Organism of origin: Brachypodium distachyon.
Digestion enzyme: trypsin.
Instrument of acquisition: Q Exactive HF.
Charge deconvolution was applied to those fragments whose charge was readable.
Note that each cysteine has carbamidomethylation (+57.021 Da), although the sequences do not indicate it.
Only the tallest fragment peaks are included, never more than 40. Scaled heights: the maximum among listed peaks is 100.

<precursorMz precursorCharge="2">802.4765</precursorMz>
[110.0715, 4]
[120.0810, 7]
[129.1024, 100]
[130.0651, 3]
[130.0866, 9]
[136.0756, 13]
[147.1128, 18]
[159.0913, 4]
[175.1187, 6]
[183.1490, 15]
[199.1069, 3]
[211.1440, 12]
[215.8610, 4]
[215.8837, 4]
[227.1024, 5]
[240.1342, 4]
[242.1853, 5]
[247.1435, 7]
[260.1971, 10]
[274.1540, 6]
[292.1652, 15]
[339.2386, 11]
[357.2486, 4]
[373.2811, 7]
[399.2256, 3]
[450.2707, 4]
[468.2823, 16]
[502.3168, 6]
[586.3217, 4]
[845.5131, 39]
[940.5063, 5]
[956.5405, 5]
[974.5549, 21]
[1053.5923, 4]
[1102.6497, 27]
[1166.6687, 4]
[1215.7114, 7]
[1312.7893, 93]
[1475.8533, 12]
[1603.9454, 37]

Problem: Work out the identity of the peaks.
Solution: 147.1128 -> y1 | 260.1971 -> y2 | 373.2811 -> y3 | 845.5131 -> y7 | 974.5549 -> y8 | 1312.7893 -> y11 | 1475.8533 -> y12 | 292.1652 -> b2 | 129.1024 -> y1-H2O | 130.0866 -> y1-NH3 | 242.1853 -> y2-H2O | 956.5405 -> y8-H2O | 274.1540 -> b2-H2O | 1603.9454 -> precursor | 183.1490 -> int(PL-CO) | 199.1069 -> int(EP-CO) | 211.1440 -> int(PL) | 227.1024 -> int(EP) | 247.1435 -> int(FV) | 339.2386 -> int(PLK) | 468.2823 -> int(PLKE) | 586.3217 -> int(PFVEL) | 120.0810 -> imm(F) | 136.0756 -> imm(Y)

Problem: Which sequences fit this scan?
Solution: KYPLKEPFVELLK (0.99)